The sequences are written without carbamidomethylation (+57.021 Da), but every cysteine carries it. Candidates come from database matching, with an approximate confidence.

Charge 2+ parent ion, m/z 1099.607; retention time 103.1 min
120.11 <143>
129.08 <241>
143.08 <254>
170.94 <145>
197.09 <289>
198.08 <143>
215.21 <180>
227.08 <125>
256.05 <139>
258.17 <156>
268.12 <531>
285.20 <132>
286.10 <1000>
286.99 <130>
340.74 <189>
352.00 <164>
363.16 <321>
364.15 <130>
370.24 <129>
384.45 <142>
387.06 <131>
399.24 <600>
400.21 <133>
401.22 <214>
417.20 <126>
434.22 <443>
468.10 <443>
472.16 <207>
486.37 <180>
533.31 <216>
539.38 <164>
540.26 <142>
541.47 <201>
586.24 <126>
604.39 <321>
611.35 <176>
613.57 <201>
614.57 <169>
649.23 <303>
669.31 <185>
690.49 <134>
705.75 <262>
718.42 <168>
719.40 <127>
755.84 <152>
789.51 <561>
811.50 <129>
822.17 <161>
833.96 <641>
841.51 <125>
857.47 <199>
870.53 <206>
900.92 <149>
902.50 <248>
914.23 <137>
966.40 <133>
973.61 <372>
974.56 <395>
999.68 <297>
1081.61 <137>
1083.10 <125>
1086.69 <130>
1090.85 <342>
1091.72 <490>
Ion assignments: 363.16 -> y3 +SEK | 434.22 -> y4 +A | 533.31 -> y5 +V | 604.39 -> y6 +A | 718.42 -> y7 +N | 789.51 -> y8 +A | 902.50 -> y9 +I | 973.61 -> y10 +A | 1086.69 -> y11 +I | 215.21 -> b2 +(ac)-AT | 286.10 -> b3 +A | 399.24 -> b4 +I | 486.37 -> b5 +S | 870.53 -> b9 | 129.08 -> y1-H2O | 417.20 -> y4-NH3 | 197.09 -> b2-H2O | 268.12 -> b3-H2O | 539.38 -> b6-H2O | 258.17 -> a3 or y2-H2O | 1090.85 -> precursor-H2O++ | 400.21 -> b4 isotope
Candidates:
#1 (ac)-ATAISANKAELIAIANAVASEK, probability 99%
Molecular formula: C95H164N26O33; Share of listed intensity explained: 46%; Bond coverage: 14 of 21; Protein match: Transcription termination/antitermination protein NusA (nusA, A0A7Y7URZ5); Neutral mass: 2197.199 Da

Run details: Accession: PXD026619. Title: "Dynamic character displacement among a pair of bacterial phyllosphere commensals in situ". The study covers Rhizobium sp. Leaf68 and Sphingomonas sp. Leaf257. Proteolysis: trypsin. Spectra were acquired by HCD fragmentation; the instrument was Orbitrap Fusion. MS2 resolution: low (0.5 m/z tolerance).